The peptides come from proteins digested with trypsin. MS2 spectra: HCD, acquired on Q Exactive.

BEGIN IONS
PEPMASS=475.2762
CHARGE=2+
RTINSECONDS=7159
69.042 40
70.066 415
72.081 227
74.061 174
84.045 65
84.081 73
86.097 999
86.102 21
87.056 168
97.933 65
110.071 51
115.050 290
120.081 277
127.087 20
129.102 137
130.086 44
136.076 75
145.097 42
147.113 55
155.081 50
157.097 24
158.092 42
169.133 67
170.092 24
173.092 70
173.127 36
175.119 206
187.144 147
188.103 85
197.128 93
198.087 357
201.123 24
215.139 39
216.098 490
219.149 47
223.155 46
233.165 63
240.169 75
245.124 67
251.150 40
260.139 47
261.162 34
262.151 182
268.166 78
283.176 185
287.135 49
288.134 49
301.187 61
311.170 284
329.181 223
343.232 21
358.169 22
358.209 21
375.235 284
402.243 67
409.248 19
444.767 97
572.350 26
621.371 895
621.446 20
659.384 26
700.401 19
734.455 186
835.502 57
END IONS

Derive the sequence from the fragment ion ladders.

The precursor m/z of 475.2762 at charge 2+ translates to a neutral mass of 948.538 Da.

Here is the y series, read from the C-terminus and starting from water plus a proton (19.018):
y1 175.119: +156.101 = R
y2 262.151: +87.032 = S
y3 375.235: +113.084 = L/I
y5 621.371: +246.136 = maybe F + V; order not shown
y6 734.455: +113.084 = L/I
y7 835.502: +101.047 = T
Final y -> MH+: 114.04 = perhaps N, or G + G

The b-ion series, read from the N-terminus, with a start of 1.007 (one proton):
b ion 115.050: +114.043 = perhaps N, or G + G
b ion 216.098: +101.048 = T
b ion 329.181: +113.083 = L/I

Putting the steps together: {114.043}TL{246.136}LSR. This is not a full sequence. Any L could be I.

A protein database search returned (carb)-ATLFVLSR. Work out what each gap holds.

(carb)-A weighs 114.043, for the gap of 114.043.
FV weighs 246.137, for the gap of 246.136.
The peptide's calculated mass is 948.539 Da.

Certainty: 0.90
Assigned peaks:
* 86.097 = immonium L/I
* 621.371 = y5
* 216.098 = b2
* 198.087 = b2-H2O
* 115.050 = b1
* 311.170 = b3-H2O
* 375.235 = y3
* 120.081 = immonium F
* 72.081 = immonium V
* 329.181 = b3
* 175.119 = y1
* 734.455 = y6
* 262.151 = y2
* 74.061 = immonium T
* 87.056 = a1
* 187.144 = int. TL-CO
* 197.128 = int. TL-H2O
* 188.103 = a2
* 245.124 = y2-NH3
* 233.165 = int. LF-CO
* 301.187 = a3
* 835.502 = y7
* 158.092 = y1-NH3
* 215.139 = int. TL
* 173.127 = int. LS-CO
* 261.162 = int. LF
* 201.123 = int. LS
* 358.209 = y3-NH3
* 409.248 = y7-H2O++